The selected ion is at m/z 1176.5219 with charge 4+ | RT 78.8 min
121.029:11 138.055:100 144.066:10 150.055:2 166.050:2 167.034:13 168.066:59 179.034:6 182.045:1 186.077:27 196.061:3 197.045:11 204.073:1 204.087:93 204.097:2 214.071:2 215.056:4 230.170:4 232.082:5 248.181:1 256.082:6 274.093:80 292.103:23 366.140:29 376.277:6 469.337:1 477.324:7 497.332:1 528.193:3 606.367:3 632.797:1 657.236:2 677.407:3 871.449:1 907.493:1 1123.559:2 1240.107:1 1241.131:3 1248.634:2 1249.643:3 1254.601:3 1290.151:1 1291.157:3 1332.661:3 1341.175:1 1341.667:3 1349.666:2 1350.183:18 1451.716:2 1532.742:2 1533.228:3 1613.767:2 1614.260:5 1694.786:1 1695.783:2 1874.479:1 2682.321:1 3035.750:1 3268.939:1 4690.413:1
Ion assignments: 376.277 is y1, 477.324 is y2, 606.367 is y3, 677.407 is y4, 907.493 is y6, 1123.559 is y8, 1254.601 is y9, 497.332 is b3, 1349.666 is y10-H2O, 469.337 is a3, 138.055 is HexNAc fragment oxonium, 144.066 is HexNAc fragment oxonium, 168.066 is HexNAc-2H2O oxonium, 186.077 is HexNAc-H2O oxonium, 204.087 is HexNAc oxonium, 274.093 is NeuAc-H2O oxonium, 292.103 is NeuAc oxonium, 366.140 is HexHexNAc oxonium, 528.193 is Hex2HexNAc oxonium, 657.236 is HexHexNAcNeuAc oxonium, 1248.634 is Y0++, 1350.183 is Y1++, 1451.716 is Y2++, 1532.742 is Y3++, 1613.767 is Y4++, 1694.786 is Y5++, 230.170 is whole tag, 1614.260 is Y4++ isotope
Interpretation: [TMT6plex]-GPISC[Carbamidomethyl]N[Glycan:HexNAc4Hex5NeuAc2]ATVLMSETEAETK[TMT6plex] isolated at M+2 (90%)
Molecular formula: C183[13C]8H316N30[15N]2O98S2 | Monoisotopic mass: 4700.0378 Da | Intensity explained: 83% | Backbone bonds with an ion: 8 of 18 | Organism: Oreochromis niloticus | Observed mass: 4702.058 Da (M+2 peak)

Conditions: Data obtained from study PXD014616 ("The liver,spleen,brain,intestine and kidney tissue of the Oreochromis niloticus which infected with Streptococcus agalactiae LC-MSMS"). The material is from Oreochromis niloticus niloticus. Sample conditions: fraction: 5. The peptides come from proteins digested with trypsin. Run on Q Exactive, fragmented with HCD.